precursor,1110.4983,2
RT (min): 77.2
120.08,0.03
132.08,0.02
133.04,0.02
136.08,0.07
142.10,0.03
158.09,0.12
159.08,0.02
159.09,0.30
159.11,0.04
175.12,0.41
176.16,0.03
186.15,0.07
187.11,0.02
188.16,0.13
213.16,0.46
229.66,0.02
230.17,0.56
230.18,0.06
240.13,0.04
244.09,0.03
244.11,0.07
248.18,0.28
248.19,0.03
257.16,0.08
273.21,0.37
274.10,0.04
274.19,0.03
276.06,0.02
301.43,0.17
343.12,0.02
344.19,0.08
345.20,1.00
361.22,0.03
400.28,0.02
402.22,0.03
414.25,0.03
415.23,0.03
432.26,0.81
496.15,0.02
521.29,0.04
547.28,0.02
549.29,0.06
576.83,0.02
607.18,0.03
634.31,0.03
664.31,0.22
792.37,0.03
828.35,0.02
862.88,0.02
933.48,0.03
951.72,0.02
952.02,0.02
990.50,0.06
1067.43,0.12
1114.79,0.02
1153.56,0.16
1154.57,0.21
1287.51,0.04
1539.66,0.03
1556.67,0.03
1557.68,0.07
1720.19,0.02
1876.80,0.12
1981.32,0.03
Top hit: [TMT6plex]-N[Deamidated]GFDQC[Carbamidomethyl]DYGWLSDASVR
Match confidence: almost certain
Mods: a TMT 6/10/11-plex tag on the N-terminus, deamidation on N1 and carbamidomethylation on C6
Formula: C93[13C]4H139N24[15N]O33S
Theoretical neutral mass: 2218.9792 Da
Explained intensity: 70%
Cleavages seen: 14 of 16
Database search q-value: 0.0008
Protein match: Versican core protein (Vcan, Q62059)
Species: Mus musculus
Precursor neutral mass: 2218.982 Da
Labelled peaks:
120.08: F immonium
133.04: C(cam) immonium
136.08: Y immonium
158.09: y1-NH3
159.08: int(AS)
159.09: W immonium
159.11: int(SV-CO)
175.12: y1
187.11: int(SV)
230.17: whole tag
244.09: int(DQ)
244.11: int(GW)
257.16: y2-NH3
274.10: int(SDA)
274.19: y2
276.06: int(C[Carbamidomethyl]D)
344.19: y3-NH3
345.20: b1
361.22: y3
402.22: b2
414.25: y4-H2O
415.23: y4-NH3
432.26: y4
496.15: int(C[Carbamidomethyl]DYG)
521.29: a3
547.28: y5
549.29: b3
634.31: y6
664.31: b4
792.37: b5
933.48: y8
990.50: y9
1067.43: b7
1153.56: y10
1154.57: y10 isotope
1287.51: b9
1539.66: y13-NH3
1556.67: y13

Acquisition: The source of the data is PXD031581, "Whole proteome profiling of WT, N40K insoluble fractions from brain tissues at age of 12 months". Sample species: Mus musculus. Recorded for this sample: run type: fraction series; material: hippocampus; time: 12 months of age; extract: RIPA-insoluble fraction (8 M urea, 2% SDS); tmt mix: wild type and N40K transgenic; fraction: 32. Proteolysis was carried out with trypsin. Instrument used: Q Exactive HF. Fragmentation used: HCD.